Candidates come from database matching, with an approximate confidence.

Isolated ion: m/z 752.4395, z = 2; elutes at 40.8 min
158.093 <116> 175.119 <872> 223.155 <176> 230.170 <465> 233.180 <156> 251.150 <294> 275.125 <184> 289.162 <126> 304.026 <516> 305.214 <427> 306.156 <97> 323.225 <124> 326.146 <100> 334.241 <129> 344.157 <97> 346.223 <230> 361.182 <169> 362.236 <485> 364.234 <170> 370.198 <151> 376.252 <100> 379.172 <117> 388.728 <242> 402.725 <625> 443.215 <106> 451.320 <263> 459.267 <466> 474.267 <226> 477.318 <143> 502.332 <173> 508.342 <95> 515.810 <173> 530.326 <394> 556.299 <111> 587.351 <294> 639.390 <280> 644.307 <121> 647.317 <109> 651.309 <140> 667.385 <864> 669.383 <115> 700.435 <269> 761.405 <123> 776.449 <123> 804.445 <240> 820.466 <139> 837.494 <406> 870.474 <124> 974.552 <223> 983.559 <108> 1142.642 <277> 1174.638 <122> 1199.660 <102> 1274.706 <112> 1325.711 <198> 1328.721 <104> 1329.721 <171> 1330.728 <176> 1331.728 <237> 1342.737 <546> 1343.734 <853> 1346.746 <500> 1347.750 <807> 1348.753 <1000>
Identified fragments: y1 175.119, y3 361.182, y4 474.267, y5 587.351, y6 700.435, y7 837.494, y8 974.552, y10 1142.642, b1 362.236, b3 530.326, b4 667.385, b5 804.445, b5++ 402.725, b6++ 459.267, b7++ 515.810, y1-NH3 158.093, y3-NH3 344.157, y7-NH3 820.466, a1 334.241, a3 502.332, a4 639.390, a5 776.449, int. PAH 306.156, int. HLL 364.234, int. PAHH 443.215, int. HLLL 477.318, int. PAHHL 556.299, int. PAHHLL 669.383, cleaved tag 305.214
Peptide call: [+304.2071]-GPAHHLLLGER
Conf.: 99%
Formula: C61[13C]7H111N19[15N]2O17
Calculated monoisotopic mass: 1502.8642 Da
Precursor error: +0.1 ppm
Intensity explained: 48%
Bonds covered: 8 of 10
Organism: Rattus norvegicus
Precursor neutral mass: 1502.864 Da
Order not shown by the fragments: P2-A3, G9-E10

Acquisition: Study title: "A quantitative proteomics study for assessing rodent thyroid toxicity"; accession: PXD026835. The origin of the sample is Rattus norvegicus. The digest was prepared with trypsin. Which instrument and fragmentation? Q Exactive HF and HCD.